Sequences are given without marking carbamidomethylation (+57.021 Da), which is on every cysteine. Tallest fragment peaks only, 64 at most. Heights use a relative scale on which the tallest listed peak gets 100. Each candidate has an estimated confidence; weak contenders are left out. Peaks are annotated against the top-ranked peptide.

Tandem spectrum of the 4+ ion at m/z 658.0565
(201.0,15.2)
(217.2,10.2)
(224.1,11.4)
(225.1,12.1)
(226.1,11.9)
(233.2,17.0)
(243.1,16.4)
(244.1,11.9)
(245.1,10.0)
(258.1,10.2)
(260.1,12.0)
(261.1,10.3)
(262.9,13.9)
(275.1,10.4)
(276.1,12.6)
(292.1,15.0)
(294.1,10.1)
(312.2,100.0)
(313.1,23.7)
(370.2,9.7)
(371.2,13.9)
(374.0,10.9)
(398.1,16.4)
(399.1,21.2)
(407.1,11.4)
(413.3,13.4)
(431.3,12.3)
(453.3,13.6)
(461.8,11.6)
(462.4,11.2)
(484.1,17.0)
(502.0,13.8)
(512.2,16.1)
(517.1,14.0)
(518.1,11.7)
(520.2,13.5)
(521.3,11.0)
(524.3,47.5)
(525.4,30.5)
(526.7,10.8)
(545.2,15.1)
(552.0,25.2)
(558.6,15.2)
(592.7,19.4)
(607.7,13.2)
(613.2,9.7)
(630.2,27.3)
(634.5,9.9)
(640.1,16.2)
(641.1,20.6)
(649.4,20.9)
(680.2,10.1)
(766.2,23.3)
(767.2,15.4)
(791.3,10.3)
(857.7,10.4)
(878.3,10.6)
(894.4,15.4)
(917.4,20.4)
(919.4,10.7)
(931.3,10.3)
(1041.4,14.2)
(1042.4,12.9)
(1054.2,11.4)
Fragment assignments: y2+ = 312.2, y4+ = 524.3, y6+ = 766.2, y7+ = 894.4, y8+ = 1041.4, b2+ = 292.1, b3+ = 407.1, b4+ = 520.2, y2-H2O+ = 294.1, b2-NH3+ = 275.1
Peptide call: YQDLSHVQNQMMLFQNQPDHR 90%
PTMs: none; Chemical formula: C112H169N35O35S2; Monoisotopic mass: 2628.1962 Da; Share of listed intensity explained: 25%; Bonds covered: 8 of 20; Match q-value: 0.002; From protein: Biotin biosynthesis cytochrome P450 (bioI, P53554); Taxon: Bacillus subtilis

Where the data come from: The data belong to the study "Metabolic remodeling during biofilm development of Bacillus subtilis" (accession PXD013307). The origin of the sample is Bacillus subtilis subsp. subtilis NCIB 3610 = ATCC 6051 = DSM 10. Conditions of this sample: strain: NCIB 3610; material: pellicle biofilm cells; time: 28 h. Cleaved with trypsin. The fragmentation method was HCD. Expect fragment mass errors of up to 0.5 m/z.